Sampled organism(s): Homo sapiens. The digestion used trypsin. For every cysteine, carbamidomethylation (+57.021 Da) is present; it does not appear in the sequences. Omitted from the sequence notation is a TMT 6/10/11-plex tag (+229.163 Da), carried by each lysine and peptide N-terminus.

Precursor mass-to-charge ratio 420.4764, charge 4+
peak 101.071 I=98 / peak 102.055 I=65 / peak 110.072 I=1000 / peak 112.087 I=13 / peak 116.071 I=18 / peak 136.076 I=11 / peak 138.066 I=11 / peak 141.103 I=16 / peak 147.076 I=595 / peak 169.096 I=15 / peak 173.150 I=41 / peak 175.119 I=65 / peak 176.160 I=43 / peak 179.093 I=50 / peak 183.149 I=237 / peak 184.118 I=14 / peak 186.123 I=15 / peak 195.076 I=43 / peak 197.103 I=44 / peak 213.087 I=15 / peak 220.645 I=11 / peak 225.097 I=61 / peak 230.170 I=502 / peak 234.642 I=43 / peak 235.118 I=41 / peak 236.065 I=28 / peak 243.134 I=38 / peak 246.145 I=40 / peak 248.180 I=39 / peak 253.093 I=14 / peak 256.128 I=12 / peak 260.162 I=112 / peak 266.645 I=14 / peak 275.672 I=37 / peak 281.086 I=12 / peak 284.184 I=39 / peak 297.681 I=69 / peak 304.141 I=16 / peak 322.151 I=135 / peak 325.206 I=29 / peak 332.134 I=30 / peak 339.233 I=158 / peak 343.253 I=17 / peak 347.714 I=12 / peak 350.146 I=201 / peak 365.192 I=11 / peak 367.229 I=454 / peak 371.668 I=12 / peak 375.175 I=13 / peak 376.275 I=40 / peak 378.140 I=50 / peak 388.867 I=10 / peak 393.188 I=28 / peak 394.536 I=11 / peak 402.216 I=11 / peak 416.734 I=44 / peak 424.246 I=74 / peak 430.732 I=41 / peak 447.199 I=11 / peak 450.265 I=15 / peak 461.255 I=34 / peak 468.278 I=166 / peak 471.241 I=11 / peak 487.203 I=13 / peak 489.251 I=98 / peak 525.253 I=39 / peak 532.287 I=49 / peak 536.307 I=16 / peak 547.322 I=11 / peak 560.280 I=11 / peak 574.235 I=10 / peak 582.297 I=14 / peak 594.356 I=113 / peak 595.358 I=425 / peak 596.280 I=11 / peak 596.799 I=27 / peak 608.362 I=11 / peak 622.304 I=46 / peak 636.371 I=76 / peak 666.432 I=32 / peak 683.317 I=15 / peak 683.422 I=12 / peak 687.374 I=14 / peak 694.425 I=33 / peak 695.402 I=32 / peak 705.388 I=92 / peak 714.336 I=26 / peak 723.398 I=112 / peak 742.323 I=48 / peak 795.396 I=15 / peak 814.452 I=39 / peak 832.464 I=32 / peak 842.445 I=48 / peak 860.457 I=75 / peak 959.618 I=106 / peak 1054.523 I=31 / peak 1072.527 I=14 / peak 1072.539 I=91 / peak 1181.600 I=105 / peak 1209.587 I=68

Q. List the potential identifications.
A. HTPASHPDHPLLQ, probability 99%

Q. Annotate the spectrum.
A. 101.071 [imm(Q)]; 110.072 [imm(H)]; 141.103 [internal-PA-CO]; 147.076 [y1]; 169.096 [internal-PA]; 184.118 [b1 2+]; 197.103 [internal-SH-CO]; 213.087 [internal-PD]; 225.097 [internal-SH]; 230.170 [tag ion]; 234.642 [b2 2+]; 235.118 [internal-HP]; 243.134 [y2-NH3]; 253.093 [internal-DH]; 256.128 [internal-PAS]; 260.162 [y2]; 304.141 [internal-SHP-H2O]; 322.151 [internal-SHP]; 339.233 [a1]; 350.146 [internal-HPD]; 367.229 [b1]; 393.188 [internal-PASH]; 430.732 [b6 2+]; 447.199 [internal-PDHP]; 450.265 [b2-H2O]; 468.278 [b2]; 487.203 [internal-HPDH]; 547.322 [b3-H2O]; 560.280 [internal-PDHPL]; 636.371 [b4]; 695.402 [a5]; 705.388 [b5-H2O]; 723.398 [b5]; 832.464 [a6]; 842.445 [b6-H2O]; 860.457 [b6]; 1054.523 [b8-H2O]; 1072.539 [b8]; 1181.600 [a9]; 1209.587 [b9]

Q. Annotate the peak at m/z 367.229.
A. Peak at m/z 367.229, assigned b1: the first residue (H), charge 1+.

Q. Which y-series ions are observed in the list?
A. y1 and y2.